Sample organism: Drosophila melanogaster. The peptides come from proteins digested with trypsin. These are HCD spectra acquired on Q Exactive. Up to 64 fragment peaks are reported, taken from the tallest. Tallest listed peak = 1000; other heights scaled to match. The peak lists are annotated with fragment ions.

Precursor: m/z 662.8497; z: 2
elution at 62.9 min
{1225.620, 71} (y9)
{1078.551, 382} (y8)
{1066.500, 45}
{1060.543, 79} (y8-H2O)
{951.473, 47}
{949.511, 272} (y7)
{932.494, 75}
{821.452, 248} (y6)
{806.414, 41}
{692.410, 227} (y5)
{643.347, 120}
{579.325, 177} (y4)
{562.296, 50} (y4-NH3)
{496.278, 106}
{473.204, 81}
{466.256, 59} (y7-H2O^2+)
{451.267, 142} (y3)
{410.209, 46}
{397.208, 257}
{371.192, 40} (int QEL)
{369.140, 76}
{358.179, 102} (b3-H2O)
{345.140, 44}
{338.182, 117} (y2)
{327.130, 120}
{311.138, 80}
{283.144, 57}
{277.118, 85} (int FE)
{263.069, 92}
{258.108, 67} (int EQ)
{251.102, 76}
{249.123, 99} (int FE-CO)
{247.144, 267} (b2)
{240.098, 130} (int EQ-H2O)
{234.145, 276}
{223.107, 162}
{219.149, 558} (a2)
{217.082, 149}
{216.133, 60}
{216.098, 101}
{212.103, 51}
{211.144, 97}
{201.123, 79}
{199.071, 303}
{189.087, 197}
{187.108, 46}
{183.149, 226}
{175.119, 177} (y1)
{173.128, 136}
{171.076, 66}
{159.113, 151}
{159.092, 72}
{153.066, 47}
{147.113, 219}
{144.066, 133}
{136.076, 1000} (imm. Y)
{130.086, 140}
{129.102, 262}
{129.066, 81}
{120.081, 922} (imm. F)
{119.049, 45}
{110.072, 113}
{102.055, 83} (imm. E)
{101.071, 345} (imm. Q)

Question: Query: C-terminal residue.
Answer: It is arginine (R).

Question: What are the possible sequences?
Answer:
#1 VFEQELQLYR: 99%

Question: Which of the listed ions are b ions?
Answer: b2.